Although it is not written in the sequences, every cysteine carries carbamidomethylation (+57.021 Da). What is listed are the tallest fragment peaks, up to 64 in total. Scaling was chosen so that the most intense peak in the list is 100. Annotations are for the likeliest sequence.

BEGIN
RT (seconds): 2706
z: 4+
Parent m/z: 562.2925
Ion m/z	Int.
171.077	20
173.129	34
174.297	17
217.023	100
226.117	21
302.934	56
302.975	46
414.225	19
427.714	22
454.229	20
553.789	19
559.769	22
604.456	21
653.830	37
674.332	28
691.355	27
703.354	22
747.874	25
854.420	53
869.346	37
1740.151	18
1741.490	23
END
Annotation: 691.36 is y5, 854.42 is y6 +Y, 427.71 is y6++, 559.77 is y8++ +TY, 674.33 is y5-NH3
Candidate: KLLDENKSLSTYYQQCKK - 60%

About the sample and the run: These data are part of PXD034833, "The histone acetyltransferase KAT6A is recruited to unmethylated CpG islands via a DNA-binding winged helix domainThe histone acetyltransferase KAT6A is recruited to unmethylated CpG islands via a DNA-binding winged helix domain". The sample analysed here came from Homo sapiens. The sample: strain: HEK293; material: cells; extract: FLAG immunoprecipitation. The protein sample was treated with trypsin for digestion. Instrument used: Q Exactive HF. Fragmentation used: HCD.